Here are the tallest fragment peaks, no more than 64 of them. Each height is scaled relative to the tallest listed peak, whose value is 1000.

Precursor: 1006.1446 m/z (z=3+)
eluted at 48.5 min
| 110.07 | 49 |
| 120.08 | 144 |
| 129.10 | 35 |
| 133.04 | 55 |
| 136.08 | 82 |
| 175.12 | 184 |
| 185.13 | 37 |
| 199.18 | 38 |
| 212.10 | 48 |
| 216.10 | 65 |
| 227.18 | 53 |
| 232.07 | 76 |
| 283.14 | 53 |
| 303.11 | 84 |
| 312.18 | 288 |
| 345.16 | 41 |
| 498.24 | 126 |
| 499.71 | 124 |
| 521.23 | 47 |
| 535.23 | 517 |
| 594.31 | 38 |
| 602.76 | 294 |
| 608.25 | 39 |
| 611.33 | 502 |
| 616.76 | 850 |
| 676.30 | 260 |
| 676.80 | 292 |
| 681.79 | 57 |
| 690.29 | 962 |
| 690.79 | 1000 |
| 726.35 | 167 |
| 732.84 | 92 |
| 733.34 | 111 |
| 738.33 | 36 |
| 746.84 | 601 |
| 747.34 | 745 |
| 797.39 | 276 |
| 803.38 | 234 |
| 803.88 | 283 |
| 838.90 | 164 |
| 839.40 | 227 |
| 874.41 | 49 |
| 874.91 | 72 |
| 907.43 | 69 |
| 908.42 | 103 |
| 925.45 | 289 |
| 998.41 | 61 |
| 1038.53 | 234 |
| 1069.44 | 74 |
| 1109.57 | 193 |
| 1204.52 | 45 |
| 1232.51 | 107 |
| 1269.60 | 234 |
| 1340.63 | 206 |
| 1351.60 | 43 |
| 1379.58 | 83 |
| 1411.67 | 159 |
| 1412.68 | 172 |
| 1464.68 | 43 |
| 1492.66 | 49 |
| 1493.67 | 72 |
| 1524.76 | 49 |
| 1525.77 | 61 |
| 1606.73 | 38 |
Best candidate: SQC(cam)AHREEAYFLLAAC(cam)ALQADLGEHR (secure, 99%)
Chemical formula: C128H198N40O41S2 | Mass error: +1.3 ppm | Neutral mass: 3015.412 Da | Stretches of unproven order: S1-Q2, C3-E8, G23-E24
Interpreted peaks: 110.07 -> H immonium | 120.08 -> F immonium | 133.04 -> C(cam) immonium | 136.08 -> Y immonium | 175.12 -> y1 | 185.13 -> int. LA | 199.18 -> int. LL-CO | 216.10 -> b2 | 227.18 -> int. LL | 232.07 -> int. C(cam)A | 303.11 -> int. AAC(cam) | 312.18 -> y2 | 345.16 -> int. C(cam)AL | 498.24 -> y4 | 499.71 -> b8^2 | 535.23 -> b9^2 | 611.33 -> y5 | 616.76 -> b10^2 | 690.29 -> b11^2 | 690.79 -> b11^2 M+1 | 726.35 -> y6 | 746.84 -> b12^2 | 747.34 -> b12^2 M+1 | 797.39 -> y7 | 803.38 -> b13^2 | 803.88 -> b13^2 M+1 | 838.90 -> b14^2 | 839.40 -> b14^2 M+1 | 874.41 -> b15^2 | 874.91 -> b15^2 M+1 | 908.42 -> y8-NH3 | 925.45 -> y8 | 998.41 -> b8 | 1038.53 -> y9 | 1069.44 -> b9 | 1109.57 -> y10 | 1204.52 -> a10 | 1232.51 -> b10 | 1269.60 -> y11 | 1340.63 -> y12 | 1379.58 -> b11 | 1411.67 -> y13 | 1412.68 -> y13 M+1 | 1464.68 -> a12 | 1492.66 -> b12 | 1493.67 -> b12 M+1 | 1524.76 -> y14 | 1525.77 -> y14 M+1

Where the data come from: Recorded for this sample: run type: standard. Precursors were fragmented using HCD. Material: synthetic peptides.